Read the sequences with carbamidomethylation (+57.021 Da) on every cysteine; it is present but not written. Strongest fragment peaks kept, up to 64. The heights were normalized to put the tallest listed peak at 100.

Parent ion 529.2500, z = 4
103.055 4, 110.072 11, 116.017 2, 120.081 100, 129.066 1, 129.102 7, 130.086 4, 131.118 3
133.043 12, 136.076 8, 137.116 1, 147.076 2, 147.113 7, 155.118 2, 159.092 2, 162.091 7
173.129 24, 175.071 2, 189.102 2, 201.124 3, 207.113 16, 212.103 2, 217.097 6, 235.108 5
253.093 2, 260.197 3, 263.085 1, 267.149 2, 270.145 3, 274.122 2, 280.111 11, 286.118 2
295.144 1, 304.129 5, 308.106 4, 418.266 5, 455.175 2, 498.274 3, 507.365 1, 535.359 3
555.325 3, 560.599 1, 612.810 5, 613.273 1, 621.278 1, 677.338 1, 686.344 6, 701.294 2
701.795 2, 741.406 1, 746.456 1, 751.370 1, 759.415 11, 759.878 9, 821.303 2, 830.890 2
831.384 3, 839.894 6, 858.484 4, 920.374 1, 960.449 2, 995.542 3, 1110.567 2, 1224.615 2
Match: FSSLCFFNDHVGFHGTIK at M+1
Conf.: 90%
Calculated mass: 2111.9887 Da
Bond coverage: 13 of 17
Protein: Pseudouridylate synthase PUS7L (PUS7L, Q9H0K6)
Protein positions: 11-28
Precursor neutral mass: 2112.971 Da (M+1 peak)
Labelled peaks: 147.113 is y1, 260.197 is y2, 418.266 is y4, 555.325 is y5, 759.415 is y7, 858.484 is y8, 995.542 is y9, 498.274 is y9^2+, 1110.567 is y10, 1224.615 is y11, 612.810 is y11^2+, 686.344 is y12^2+, 759.878 is y13^2+, 839.894 is y14^2+, 235.108 is b2, 129.102 is y1-H2O, 130.086 is y1-NH3, 201.124 is y4-NH3^2+, 741.406 is y7-H2O, 677.338 is y12-H2O^2+, 751.370 is y13-NH3^2+, 830.890 is y14-H2O^2+, 831.384 is y14-NH3^2+, 217.097 is b2-H2O, 304.129 is b3-H2O, 207.113 is a2, 147.076 is SS-CO internal, 175.071 is SS internal, 253.093 is DH internal, 267.149 is FF-CO internal, 274.122 is LC internal, 280.111 is CF-CO internal, 295.144 is FF internal, 308.106 is CF internal, 455.175 is CFF internal, 110.072 is imm. H, 120.081 is imm. F, 133.043 is imm. C(cam)

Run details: Material from Homo sapiens was analysed. The proteins underwent trypsin digestion. Fragmentation by HCD.